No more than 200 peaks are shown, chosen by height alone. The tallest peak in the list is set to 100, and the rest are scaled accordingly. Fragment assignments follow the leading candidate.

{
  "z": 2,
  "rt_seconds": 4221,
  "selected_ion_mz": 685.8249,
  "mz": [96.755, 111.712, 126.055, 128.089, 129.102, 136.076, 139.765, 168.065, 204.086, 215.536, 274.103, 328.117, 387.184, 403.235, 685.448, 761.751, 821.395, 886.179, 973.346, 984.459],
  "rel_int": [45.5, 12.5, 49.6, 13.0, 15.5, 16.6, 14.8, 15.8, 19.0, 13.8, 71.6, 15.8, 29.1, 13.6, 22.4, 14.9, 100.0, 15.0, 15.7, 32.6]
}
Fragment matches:
| m/z | ion |
|---|---|
| 821.395 | y8 |
| 984.459 | y9 |
| 274.103 | b3 |
| 387.184 | b4 |
| 129.102 | y1-18 |
| 136.076 | immonium Y |
Proposed peptide: SDALYPSNSTTSK
Confidence in the match: fairly high
Mods: none
Formula: C57H91N15O24
Explained intensity: 49%
Bond coverage: 3 of 12
Observed mass: 1369.635 Da

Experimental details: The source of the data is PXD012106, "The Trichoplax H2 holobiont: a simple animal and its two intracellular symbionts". The biological source of the sample is Trichoplax sp. H2. Conditions of this sample: material: whole animals. Protein digestion was performed with trypsin. Mass spectrometer: Q Exactive. Fragmentation method: HCD.